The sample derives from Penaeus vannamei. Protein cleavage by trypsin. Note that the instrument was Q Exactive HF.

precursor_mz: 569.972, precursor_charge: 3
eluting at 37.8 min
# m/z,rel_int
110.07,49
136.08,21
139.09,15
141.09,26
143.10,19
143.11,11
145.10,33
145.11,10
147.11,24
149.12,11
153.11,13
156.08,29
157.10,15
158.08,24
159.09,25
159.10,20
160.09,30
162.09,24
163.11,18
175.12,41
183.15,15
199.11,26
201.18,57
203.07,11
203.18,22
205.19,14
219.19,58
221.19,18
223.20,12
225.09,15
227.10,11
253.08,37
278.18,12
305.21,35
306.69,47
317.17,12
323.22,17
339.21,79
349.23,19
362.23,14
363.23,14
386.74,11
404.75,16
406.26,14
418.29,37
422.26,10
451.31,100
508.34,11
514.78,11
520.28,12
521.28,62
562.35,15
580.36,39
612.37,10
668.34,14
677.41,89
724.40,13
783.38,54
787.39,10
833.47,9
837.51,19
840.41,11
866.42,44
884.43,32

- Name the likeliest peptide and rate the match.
  * (itraq8)-TDFDTFPEK(itraq8) (confidence 99%)

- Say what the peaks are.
  y1	451.31
y3	677.41
y3^2	339.21
b2	521.28
b4	783.38
b5-H2O	866.42
y2	580.36
b5	884.43
y2-H2O	562.35
b1	406.26

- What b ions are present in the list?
  b1, b2, b4 and b5.

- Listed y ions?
  y1, y2 and y3.

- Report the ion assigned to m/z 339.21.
  m/z: 339.21 | Ion: y3^2 | Description: the last 3 residues (PEK), charge 2+

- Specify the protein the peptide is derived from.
  Alpha-1,4 glucan phosphorylase (GP, A0A4Y5R007), residues 325 to 333 (shared; other genes: 1).